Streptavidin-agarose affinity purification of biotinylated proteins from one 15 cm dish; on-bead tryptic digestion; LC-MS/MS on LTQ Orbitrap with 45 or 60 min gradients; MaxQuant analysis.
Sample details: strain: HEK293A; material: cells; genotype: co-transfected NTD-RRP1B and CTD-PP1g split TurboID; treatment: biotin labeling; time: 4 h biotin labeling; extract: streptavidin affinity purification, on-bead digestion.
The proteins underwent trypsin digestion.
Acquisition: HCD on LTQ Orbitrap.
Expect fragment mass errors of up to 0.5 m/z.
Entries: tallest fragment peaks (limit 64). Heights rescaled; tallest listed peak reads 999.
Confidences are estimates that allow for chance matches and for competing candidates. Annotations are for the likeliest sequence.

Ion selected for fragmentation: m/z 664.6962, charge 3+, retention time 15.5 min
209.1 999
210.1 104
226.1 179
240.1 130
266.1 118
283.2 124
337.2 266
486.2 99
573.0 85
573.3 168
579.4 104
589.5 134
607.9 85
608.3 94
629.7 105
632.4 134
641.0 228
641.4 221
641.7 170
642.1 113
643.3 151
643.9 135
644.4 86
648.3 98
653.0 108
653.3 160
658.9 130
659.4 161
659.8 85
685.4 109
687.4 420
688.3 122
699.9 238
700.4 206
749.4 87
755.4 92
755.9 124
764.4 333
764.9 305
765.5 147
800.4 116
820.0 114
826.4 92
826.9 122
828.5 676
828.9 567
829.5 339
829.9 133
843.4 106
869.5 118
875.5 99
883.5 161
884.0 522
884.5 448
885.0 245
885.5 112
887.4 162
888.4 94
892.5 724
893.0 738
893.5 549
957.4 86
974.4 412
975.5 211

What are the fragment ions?
659.4 → y5
607.9 → y10^2+
643.3 → y11^2+ +A
699.9 → y12^2+ +L
764.4 → y13^2+ +E
828.5 → y14^2+ +K
892.5 → y15^2+ +Q
209.1 → b2 +AH
337.2 → b3 +Q
641.4 → y5-H2O or y16^3+

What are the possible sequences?
AHQKELAAQLNEEAKRR [99%]